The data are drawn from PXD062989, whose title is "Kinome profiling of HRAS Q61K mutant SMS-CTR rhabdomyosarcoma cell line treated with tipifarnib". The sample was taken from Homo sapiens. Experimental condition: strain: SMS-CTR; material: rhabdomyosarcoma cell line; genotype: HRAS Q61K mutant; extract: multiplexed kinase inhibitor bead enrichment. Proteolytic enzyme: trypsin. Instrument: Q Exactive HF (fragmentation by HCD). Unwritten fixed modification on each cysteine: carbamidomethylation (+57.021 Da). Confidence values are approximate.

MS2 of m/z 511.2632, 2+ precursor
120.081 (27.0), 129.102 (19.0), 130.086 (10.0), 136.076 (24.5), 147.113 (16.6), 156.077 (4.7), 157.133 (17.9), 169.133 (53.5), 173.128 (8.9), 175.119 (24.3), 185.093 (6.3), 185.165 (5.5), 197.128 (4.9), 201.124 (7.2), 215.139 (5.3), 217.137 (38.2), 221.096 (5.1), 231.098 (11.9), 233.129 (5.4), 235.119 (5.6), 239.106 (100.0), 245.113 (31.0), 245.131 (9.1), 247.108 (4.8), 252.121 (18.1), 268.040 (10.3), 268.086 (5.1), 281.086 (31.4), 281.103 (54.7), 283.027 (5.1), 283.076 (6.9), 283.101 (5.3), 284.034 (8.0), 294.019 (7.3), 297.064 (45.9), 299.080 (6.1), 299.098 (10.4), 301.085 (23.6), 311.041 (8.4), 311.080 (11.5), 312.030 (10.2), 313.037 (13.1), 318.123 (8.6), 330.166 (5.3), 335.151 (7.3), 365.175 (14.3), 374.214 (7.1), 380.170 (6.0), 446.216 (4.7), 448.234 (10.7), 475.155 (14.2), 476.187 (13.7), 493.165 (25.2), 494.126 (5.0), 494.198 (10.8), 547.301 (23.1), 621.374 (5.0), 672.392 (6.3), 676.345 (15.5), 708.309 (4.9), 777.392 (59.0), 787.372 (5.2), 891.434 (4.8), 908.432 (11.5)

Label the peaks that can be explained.
175.119 [y1], 335.151 [y2], 448.234 [y3], 547.301 [y4], 676.345 [y5], 777.392 [y6], 908.432 [y7], 245.131 [b2], 318.123 [y2-17], 330.166 [y5-17(2+)], 217.137 [a2]

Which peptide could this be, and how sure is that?
LMTEVLCR
Probability correct: 0.99

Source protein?
DNA-dependent protein kinase catalytic subunit (PRKDC, P78527), residues 1761 to 1768.